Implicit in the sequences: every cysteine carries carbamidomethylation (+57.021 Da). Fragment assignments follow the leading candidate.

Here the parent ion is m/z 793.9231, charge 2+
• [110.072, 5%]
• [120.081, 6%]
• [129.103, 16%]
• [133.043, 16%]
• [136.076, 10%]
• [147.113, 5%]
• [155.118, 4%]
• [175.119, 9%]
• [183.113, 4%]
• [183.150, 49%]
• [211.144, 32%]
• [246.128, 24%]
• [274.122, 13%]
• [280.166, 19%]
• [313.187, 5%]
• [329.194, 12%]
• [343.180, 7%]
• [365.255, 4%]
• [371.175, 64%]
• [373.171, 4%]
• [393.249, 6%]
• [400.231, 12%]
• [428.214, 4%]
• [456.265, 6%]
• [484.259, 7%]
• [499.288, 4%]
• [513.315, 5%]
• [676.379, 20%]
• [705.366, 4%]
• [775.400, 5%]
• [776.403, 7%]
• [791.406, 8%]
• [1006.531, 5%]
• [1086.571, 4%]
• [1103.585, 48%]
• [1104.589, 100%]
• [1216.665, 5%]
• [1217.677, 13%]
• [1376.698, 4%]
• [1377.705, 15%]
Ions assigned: y1 = 175.12 | y3 = 329.19 | y4 = 400.23 | y5 = 513.32 | y6 = 676.38 | y7 = 791.41 | y9 = 1006.53 | y10 = 1103.59 | y11 = 1216.67 | y12 = 1376.70 | b2 = 211.14 | b3 = 371.18 | b4 = 484.26 | a2 = 183.15 | a3 = 343.18 | a4 = 456.27 | internal-IC-CO = 246.13 | internal-IC = 274.12 | internal-PSK = 313.19 | internal-PSKD = 428.21 | imm C(cam) = 133.04 | imm Y = 136.08
First choice: PICLPSKDYIAPGR - confident
Modified residues: only the fixed ones
Molecular formula: C71H115N19O20S
Mass error: +1.9 ppm
Explained intensity: 62%
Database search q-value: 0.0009
Protein match: Haptoglobin (Hp, Q61646)
Location: 205-218
Species: Mus musculus
Order not shown by the fragments: P1-I2, S6-K7, P12-G13

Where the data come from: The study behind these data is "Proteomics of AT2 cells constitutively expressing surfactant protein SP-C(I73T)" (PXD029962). The origin of the sample is Mus musculus. Digestion: trypsin. Recorded with HCD fragmentation (instrument: Q Exactive HF).